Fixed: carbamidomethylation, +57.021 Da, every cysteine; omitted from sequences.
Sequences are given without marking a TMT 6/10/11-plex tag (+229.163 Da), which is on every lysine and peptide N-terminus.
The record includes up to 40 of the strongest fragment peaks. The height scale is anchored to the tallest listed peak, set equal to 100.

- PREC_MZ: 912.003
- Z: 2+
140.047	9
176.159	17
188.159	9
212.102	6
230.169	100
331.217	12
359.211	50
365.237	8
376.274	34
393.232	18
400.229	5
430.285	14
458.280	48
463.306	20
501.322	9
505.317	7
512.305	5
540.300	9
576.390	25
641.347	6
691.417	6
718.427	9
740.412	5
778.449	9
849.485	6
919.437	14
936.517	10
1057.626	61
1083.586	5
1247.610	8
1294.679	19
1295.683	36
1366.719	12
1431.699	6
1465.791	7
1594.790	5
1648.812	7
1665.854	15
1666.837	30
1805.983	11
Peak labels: 212.102: int(PN), 230.169: tag ion, 331.217: a1, 359.211: b1, 376.274: y1, 430.285: a2, 458.280: b2, 463.306: y2, 501.322: a3, 576.390: y3, 691.417: y4, 740.412: b5, 778.449: y5, 849.485: y6, 936.517: y7, 1083.586: y8, 1247.610: b10, 1294.679: y10
Putative peptide: EVAPNFSASDISK
Match confidence: confident
Backbone bonds with an ion: 11 of 12
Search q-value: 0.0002
Observed mass: 1821.991 Da

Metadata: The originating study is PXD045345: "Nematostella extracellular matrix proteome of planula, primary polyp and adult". Source species: Nematostella vectensis. Conditions of this sample: material: decellularized mesoglea (extracellular matrix). Proteolysis was carried out with trypsin. The measurements were made on Q Exactive.